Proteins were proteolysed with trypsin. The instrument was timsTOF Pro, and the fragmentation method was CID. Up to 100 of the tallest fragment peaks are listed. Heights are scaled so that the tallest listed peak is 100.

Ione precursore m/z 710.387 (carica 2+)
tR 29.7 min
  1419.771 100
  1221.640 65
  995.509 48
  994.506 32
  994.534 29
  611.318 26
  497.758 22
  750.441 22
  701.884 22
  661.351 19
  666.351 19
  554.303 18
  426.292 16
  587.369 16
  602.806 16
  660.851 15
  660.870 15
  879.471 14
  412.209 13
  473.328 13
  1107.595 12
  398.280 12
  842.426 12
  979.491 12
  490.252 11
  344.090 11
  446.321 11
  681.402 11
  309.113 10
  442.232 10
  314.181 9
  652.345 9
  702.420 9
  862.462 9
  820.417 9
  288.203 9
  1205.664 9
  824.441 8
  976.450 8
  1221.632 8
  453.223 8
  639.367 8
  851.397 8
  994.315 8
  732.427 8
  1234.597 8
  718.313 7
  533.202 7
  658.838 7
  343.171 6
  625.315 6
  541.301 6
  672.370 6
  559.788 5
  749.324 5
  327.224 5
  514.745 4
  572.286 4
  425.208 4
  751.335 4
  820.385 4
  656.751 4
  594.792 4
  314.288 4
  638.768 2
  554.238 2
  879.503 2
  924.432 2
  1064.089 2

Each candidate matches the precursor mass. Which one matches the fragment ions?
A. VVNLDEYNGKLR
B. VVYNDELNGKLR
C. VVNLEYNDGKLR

Option A. For the b and y ions, the match counts are 12 for A, 6 for B and 9 for C.

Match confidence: firm
Peak labels:
| m/z | ion |
|---|---|
| 288.203 | y2 |
| 442.232 | internal VNLD |
| 473.328 | y4 |
| 497.758 | y8^2 |
| 541.301 | b5 |
| 554.303 | y9^2 |
| 587.369 | y5 |
| 602.806 | y10-NH3^2 |
| 611.318 | y10^2 |
| 652.345 | y11-NH3^2 |
| 660.851 | y11^2 |
| 661.351 | y11^2 isotope |
| 701.884 | p-NH3^2 |
| 750.441 | y6 |
| 862.462 | y7-NH3 |
| 879.471 | y7 |
| 994.506 | y8 |
| 1107.595 | y9 |
| 1221.632 | y10 |
| 1419.771 | p |